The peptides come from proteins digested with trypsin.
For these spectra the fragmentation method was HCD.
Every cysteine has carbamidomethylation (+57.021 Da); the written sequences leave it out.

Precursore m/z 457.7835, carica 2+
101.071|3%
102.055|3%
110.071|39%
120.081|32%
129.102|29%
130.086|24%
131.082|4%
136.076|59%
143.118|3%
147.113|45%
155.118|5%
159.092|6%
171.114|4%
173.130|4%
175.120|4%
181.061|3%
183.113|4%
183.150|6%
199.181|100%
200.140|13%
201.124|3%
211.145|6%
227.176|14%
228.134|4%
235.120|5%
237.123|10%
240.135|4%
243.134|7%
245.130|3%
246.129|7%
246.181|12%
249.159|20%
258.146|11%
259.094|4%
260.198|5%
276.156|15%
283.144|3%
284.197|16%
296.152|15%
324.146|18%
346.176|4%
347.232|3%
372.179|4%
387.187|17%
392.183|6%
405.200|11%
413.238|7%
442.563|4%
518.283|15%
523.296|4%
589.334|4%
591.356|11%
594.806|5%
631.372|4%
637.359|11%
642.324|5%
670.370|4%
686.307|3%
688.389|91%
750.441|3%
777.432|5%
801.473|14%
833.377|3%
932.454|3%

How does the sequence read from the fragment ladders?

Precursor neutral mass is 913.552 Da (m/z 457.7835, charge state 2+).

y ions, from the C-terminus, starting at water plus a proton (19.018):
y1 147.113: +128.095 = K
y2 276.156: +129.043 = E
y3 405.200: +129.044 = E
y4 518.283: +113.083 = L/I
y5 631.372: +113.089 = L/I
y6 688.389: +57.017 = G
y7 801.473: +113.084 = L/I
What remains between the final y ion and the whole peptide (MH+)? 113.09 = L/I

b ladder (N-terminus first), start = proton (1.007):
b2 227.176: +226.169 = tentatively L/I + L/I
b3 284.197: +57.021 = G

Peptide matched to the spectrum: LIGLIEEK, computed mass 913.548 Da. These steps cannot tell L from I.

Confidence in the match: 99%
Ions assigned: 102.055 (imm E), 129.102 (y1-H2O), 130.086 (y1-NH3), 143.118 (internal IG-CO), 147.113 (y1), 171.114 (internal IG), 199.181 (a2), 227.176 (b2), 243.134 (internal IE), 258.146 (y2-H2O), 259.094 (internal EE), 276.156 (y2), 284.197 (b3), 372.179 (internal IEE), 387.187 (y3-H2O), 405.200 (y3), 413.238 (internal GLIE), 518.283 (y4), 631.372 (y5), 688.389 (y6), 750.441 (b7-H2O), 801.473 (y7)